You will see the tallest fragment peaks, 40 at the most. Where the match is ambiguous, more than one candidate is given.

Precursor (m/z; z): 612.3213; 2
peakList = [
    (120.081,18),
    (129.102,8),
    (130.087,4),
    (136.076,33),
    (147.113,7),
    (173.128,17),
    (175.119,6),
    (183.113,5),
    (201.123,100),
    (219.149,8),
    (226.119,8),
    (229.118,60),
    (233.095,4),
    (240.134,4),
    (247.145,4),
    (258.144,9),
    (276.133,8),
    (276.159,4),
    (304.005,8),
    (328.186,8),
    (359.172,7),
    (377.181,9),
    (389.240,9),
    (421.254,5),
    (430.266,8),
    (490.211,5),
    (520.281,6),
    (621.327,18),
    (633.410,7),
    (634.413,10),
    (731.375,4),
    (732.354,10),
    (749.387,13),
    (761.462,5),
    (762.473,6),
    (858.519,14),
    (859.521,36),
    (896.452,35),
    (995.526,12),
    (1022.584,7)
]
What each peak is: 120.081 imm(F); 129.102 y1-H2O+; 130.087 y1-NH3+; 147.113 y1+; 201.123 a2+; 219.149 int VF-CO; 229.118 b2+; 233.095 int TM; 247.145 int VF; 258.144 y2-H2O+; 276.133 int FQ; 276.159 y2+; 328.186 b3+; 359.172 int FQT-H2O; 377.181 int FQT; 389.240 y3+; 520.281 y4+; 621.327 y5+; 731.375 y6-H2O+; 732.354 y6-NH3+; 749.387 y6+; 896.452 y7+; 995.526 y8+
Sequence: DLVFQTMIEK
P(correct): 99%
Monoisotopic mass: 1222.6268 Da | Share of listed intensity explained: 66% | Backbone bonds with an ion: 8 of 9 | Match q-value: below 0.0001 | From protein: 2-oxoglutarate-acceptor oxidoreductase subunit OorC (oorC, A0AAI8MNM4) | Residues: 148-157 | Measured neutral mass: 1222.628 Da

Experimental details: Origin (species): Helicobacter cinaedi CCUG 18818 = ATCC BAA-847. Sample details: strain: ATCC BAA-847. The proteins were cleaved with trypsin. The data come from Q Exactive HF.